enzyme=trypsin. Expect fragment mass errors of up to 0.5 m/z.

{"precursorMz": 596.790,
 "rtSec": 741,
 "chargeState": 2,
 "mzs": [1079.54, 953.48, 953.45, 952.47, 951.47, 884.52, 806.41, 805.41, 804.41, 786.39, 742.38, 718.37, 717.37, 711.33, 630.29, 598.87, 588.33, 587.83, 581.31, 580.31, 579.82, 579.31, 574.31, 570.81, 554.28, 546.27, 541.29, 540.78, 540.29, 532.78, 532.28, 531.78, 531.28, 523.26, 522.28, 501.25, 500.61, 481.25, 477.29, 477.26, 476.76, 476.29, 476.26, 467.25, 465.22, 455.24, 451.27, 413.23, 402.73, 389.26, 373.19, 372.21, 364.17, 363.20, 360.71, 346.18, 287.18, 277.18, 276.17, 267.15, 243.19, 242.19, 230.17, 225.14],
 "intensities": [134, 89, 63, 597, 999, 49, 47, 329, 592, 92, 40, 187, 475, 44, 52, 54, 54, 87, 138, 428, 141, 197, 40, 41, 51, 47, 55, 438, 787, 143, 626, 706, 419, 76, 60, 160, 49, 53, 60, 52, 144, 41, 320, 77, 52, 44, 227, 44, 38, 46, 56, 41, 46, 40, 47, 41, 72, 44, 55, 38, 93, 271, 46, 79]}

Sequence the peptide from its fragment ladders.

For the precursor at m/z 596.790 in charge state 2+, the neutral mass is 1191.565 Da.

y ladder, read from the C-terminal end, beginning with water plus a proton (19.018):
y? 451.27: +432.25 = a gap that this step does not resolve
y? 580.31: +129.04 = E
y? 717.37: +137.06 = H
y? 804.41: +87.04 = S
y? 951.47: +147.06 = F
y? 1079.54: +128.07 = K/Q
What is left from the last y ion to MH+: 113.03 = L/I

b-ion series, N-terminus onward, starting at 1.007 (a proton):
b2 242.19: +241.18 = a gap, perhaps K/Q + L/I
b3 389.26: +147.07 = F
b4 476.26: +87.00 = S
b6 742.38: +266.12 = a gap, perhaps E + H
Between the last b ion and the whole peptide (MH+ - H2O): 432.18 = a gap that this step does not resolve

That gives L(K/Q)FSHE[gap 432.25]; these steps do not settle the rest. Mass does not tell L from I, so L stands for either.

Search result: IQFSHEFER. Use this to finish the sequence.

The gap of 432.25 is FER, calculated 432.212.
Whole peptide: calculated 1191.567 Da, measured 1191.565.

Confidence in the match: very strong, 99%
Fragment annotation: 451.27 -> y3; 580.31 -> y4; 717.37 -> y5; 804.41 -> y6; 402.73 -> y6(2+); 951.47 -> y7; 1079.54 -> y8; 540.29 -> y8(2+); 242.19 -> b2; 389.26 -> b3; 476.26 -> b4; 742.38 -> b6; 287.18 -> y2-NH3; 786.39 -> y6-H2O; 225.14 -> b2-NH3; 372.21 -> b3-NH3; 587.83 -> parent-H2O(2+); 581.31 -> y4 isotope; 718.37 -> y5 isotope; 805.41 -> y6 isotope; 952.47 -> y7 isotope